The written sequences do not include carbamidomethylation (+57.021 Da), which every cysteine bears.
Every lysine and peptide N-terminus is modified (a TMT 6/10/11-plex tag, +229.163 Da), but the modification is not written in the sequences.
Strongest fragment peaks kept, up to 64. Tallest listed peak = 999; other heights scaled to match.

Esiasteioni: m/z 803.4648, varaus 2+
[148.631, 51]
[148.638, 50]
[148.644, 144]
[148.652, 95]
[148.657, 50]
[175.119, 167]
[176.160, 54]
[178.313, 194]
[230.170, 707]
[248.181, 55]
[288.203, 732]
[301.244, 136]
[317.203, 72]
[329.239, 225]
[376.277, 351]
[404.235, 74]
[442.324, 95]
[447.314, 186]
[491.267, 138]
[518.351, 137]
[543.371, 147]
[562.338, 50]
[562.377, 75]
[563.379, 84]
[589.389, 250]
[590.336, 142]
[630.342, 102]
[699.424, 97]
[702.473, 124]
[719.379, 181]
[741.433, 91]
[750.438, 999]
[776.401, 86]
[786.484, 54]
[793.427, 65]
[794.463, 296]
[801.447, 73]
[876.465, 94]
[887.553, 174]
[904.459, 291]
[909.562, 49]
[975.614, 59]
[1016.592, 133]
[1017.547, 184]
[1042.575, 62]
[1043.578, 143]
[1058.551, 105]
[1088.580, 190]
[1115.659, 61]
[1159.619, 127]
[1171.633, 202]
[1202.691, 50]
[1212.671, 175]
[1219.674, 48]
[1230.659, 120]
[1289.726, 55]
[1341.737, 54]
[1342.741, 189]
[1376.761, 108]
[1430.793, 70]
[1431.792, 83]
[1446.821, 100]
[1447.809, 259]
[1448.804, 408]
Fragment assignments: y(1)+ at 376.277; y(2)+ at 447.314; y(3)+ at 518.351; y(4)+ at 589.389; y(5)+ at 702.473; y(7)+ at 887.553; y(8)+ at 1016.592; y(9)+ at 1115.659; y(10)+ at 1202.691; y(11)+ at 1289.726; b(1)+ at 317.203; b(2)+ at 404.235; b(3)+ at 491.267; b(4)+ at 590.336; b(5)+ at 719.379; b(6)+ at 776.401; b(7)+ at 904.459; b(8)+ at 1017.547; b(9)+ at 1088.580; b(10)+ at 1159.619; b(11)+ at 1230.659; a(4)+ at 562.338; a(7)+ at 876.465; parent-H2O++ at 794.463; cleaved tag at 230.170
Assignment: SSSVEGQIAAAK
Reliability: 0.99
Elemental formula: C63[13C]8H122N16[15N]2O23; Explained intensity: 42%; Bonds covered: 11 of 11; Neutral mass: 1604.915 Da; Order not fixed by the main ion series: none

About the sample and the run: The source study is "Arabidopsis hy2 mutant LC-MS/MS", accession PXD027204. The analysed material came from Arabidopsis thaliana. The digest was prepared with trypsin. These are HCD spectra acquired on Orbitrap Fusion Lumos.